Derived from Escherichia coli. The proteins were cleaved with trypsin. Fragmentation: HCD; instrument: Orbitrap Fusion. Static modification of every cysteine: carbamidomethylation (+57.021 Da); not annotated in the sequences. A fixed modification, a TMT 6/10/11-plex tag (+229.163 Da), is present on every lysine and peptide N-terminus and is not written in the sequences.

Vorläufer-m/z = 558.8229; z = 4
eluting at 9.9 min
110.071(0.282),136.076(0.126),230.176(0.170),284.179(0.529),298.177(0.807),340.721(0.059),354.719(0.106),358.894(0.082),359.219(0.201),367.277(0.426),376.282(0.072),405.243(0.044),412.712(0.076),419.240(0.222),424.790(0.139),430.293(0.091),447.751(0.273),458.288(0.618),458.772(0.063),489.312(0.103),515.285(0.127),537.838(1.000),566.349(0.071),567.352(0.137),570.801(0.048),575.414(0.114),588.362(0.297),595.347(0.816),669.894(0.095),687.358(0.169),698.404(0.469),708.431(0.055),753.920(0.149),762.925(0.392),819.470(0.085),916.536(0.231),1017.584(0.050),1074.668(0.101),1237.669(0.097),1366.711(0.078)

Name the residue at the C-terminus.
Lysine [K].

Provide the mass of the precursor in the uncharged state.
(m/z − 1.00728) × 4 = 2231.262 Da.

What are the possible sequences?
#1 EVHIEGYTPEDKK	almost certain, 99%

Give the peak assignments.
Imm-H (110.071), Imm-Y (136.076), b3++ (298.177), b4++ (354.719), y5+++ (358.894), b1+ (359.219), y2++ (367.277), y1+ (376.282), b5++ (419.240), y3++ (424.790), a2+ (430.293), b6++ (447.751), b2+ (458.288), y4++ (489.312), y5++ (537.838), a3+ (567.352), b8-H2O++ (570.801), y6++ (588.362), b3+ (595.347), y7++ (669.894), y8++ (698.404), b4+ (708.431), y9-H2O++ (753.920), y9++ (762.925), y10++ (819.470), y5+ (1074.668), b9-H2O+ (1237.669), b10-H2O+ (1366.711)

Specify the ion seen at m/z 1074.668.
The peak at m/z 1074.668 is the ion y5+, which here means the last 5 residues (PEDKK), charge 1+.

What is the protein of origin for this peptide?
Probable Fe(2+)-trafficking protein (yggX, P0A8P4), residues 79 to 91.

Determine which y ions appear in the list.
y1, y2, y3, y4, y5, y6, y7, y8, y9 and y10.